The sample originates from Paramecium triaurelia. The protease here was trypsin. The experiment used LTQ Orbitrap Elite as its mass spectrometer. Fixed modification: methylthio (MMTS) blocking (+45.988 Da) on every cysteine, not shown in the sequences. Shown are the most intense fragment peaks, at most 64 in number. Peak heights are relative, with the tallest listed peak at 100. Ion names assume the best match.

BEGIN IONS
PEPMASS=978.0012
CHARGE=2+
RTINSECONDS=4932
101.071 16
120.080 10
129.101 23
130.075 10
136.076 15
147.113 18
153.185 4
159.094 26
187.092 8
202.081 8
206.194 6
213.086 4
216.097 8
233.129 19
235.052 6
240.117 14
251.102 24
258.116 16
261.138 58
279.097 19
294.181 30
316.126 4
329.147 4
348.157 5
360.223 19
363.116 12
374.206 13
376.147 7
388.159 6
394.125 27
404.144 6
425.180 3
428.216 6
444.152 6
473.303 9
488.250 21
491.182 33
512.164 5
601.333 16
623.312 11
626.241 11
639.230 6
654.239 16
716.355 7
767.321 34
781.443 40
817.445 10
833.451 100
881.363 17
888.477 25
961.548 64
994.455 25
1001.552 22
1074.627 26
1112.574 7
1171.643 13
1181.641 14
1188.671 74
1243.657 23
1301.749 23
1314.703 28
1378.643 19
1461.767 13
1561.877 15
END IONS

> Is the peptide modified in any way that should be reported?
None.

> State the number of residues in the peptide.
It contains 16 residues.

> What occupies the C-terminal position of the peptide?
Lysine, i.e. K.

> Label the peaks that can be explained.
Imm-Q (101.071); Imm-F (120.080); y1-H2O (129.101); Imm-Y (136.076); y1 (147.113); NS internal (202.081); DP internal (213.086); SQ internal (216.097); a2 (251.102); b2 (279.097); y2 (294.181); PYL internal (374.206); YDP internal (376.147); b3 (394.125); PYLN internal (488.250); b4 (491.182); PYLNI internal (601.333); y5 (623.312); a5 (626.241); b5 (654.239); b6 (767.321); y13²⁺ (781.443); y7 (833.451); b7 (881.363); y8 (961.548); b8 (994.455); y9 (1074.627); y10-NH3 (1171.643); y10 (1188.671); y11 (1301.749); y13 (1561.877)

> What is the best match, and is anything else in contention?
DYDPYLNIKPINSQFK
Conf.: very strong, 99%

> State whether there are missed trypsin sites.
No missed sites.

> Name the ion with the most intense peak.
The signal at m/z 833.451 is annotated y7: the last 7 residues (PINSQFK), charge 1+.